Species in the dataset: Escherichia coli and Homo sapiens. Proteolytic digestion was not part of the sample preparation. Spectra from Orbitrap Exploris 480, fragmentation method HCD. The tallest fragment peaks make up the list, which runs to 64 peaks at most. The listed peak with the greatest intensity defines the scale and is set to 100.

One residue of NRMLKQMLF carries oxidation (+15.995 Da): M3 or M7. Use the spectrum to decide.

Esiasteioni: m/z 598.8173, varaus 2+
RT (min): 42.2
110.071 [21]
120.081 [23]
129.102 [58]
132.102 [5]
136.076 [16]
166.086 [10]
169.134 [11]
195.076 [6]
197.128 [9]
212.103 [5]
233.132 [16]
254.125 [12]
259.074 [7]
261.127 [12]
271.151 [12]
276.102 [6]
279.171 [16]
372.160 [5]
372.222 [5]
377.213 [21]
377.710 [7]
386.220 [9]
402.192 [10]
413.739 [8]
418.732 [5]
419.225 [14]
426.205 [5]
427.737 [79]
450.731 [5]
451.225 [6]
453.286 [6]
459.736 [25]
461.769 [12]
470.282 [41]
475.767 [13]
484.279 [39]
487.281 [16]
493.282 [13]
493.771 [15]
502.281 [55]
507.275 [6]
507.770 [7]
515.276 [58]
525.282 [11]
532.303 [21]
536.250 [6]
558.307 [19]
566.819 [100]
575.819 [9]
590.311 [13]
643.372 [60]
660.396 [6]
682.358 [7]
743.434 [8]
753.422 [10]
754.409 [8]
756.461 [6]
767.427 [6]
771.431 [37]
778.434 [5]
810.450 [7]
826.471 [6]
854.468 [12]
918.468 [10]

For b4 at 515.276, b5 at 643.372 and b6 at 771.431, M7 gives a match and placement on M3 gives none. The site of modification is M7; the peptide is NRMLKQM(ox)LF.

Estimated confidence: 0.99
Fragment matches:
F immonium	120.081
y1	166.086
b2-NH3	254.125
b2	271.151
y2	279.171
b6-H2O++	377.213
b6++	386.220
b3	402.192
y3	426.205
b7-H2O++	450.731
b7-NH3++	451.225
b7++	459.736
a4	487.281
b8-H2O++	507.275
b8-NH3++	507.770
b4	515.276
y4-H2O	536.250
p-CH4SO++	566.819
b5	643.372
y5	682.358
a6	743.434
b6-H2O	753.422
b6-NH3	754.409
b6	771.431
b7-CH4SO	854.468
b7	918.468